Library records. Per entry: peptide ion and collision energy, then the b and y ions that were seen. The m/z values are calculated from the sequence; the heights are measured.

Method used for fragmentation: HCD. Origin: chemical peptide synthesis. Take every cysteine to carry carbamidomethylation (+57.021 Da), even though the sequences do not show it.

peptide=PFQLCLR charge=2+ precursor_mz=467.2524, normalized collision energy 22
175.119 50 y1
245.128 490 b2
288.203 40 y2
345.192 50 y5 2+
373.187 290 b3
418.726 100 y6 2+
448.234 190 y3
486.271 60 b4
561.318 420 y4
646.302 10 b5
689.376 999 y5
759.386 20 b6
836.445 400 y6

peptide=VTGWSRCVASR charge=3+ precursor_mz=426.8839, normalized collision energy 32
175.119 100 y1
201.123 70 b2
262.151 20 y2
333.188 40 y3
374.698 10 y6 2+
418.214 90 y7 2+
432.257 20 y4
511.253 100 y8 2+
531.256 70 b5
539.764 969 y9 2+
590.288 999 y10 2+
592.287 60 y5

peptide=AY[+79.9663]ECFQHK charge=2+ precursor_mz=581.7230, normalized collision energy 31
147.113 220 y1
284.172 390 y2
315.074 999 b2
360.168 30 y5 2+
412.230 110 y3
424.690 70 y6 2+
444.117 380 b3
546.204 559 y7 2+
559.299 330 y4
604.147 120 b4
719.329 539 y5
751.216 30 b5
848.372 819 y6
879.274 20 b6
1016.333 80 b7
1091.402 100 y7

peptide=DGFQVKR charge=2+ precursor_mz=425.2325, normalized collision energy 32
173.056 90 b2
175.119 729 y1
265.674 60 y4 2+
303.214 320 y2
320.124 130 b3
339.208 240 y5 2+
367.719 320 y6 2+
402.282 749 y3
448.183 40 b4
530.341 999 y4
677.409 200 y5
734.431 50 y6

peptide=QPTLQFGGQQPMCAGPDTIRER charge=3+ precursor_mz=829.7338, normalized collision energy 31
175.119 330 y1
226.119 100 b2
337.701 310 y5 2+
440.250 120 b4
472.251 140 y8 2+
507.770 80 y9 2+
568.309 60 b5
587.785 100 y10 2+
674.394 210 y5
701.832 569 y12 2+
765.861 90 y13 2+
772.399 60 b7
829.420 70 b8
858.401 170 y15 2+
886.912 899 y16 2+
960.446 999 y17 2+
1024.475 430 y18 2+
1081.017 70 y19 2+
1131.541 270 y20 2+
1402.657 80 y12

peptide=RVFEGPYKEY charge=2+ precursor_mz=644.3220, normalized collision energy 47
182.081 210 y1
256.177 70 b2
403.245 150 b3
532.288 440 b4
589.309 999 b5
686.362 90 b6
849.425 120 b7
977.520 20 b8

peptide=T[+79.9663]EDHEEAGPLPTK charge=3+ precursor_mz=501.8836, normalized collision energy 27
147.113 120 y1
173.110 20 y3 2+
248.160 60 y2
278.179 549 y5 2+
306.689 250 y6 2+
342.208 30 y7 2+
345.213 809 y3
458.297 170 y4
539.780 90 y10 2+
555.350 509 y5
597.293 430 y11 2+
612.372 440 y6
661.815 999 y12 2+
683.409 210 y7
812.451 60 y8
821.235 20 b6
941.494 60 y9

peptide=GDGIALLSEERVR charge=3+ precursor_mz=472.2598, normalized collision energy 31
173.056 60 b2
175.119 50 y1
215.648 10 y3 2+
230.077 50 b3
280.169 30 y4 2+
388.206 40 y6 2+
430.288 20 y3
444.749 110 y7 2+
501.291 240 y8 2+
536.809 999 y9 2+
559.331 10 y4
593.351 40 y10 2+
621.862 280 y11 2+
775.406 30 y6
888.490 20 y7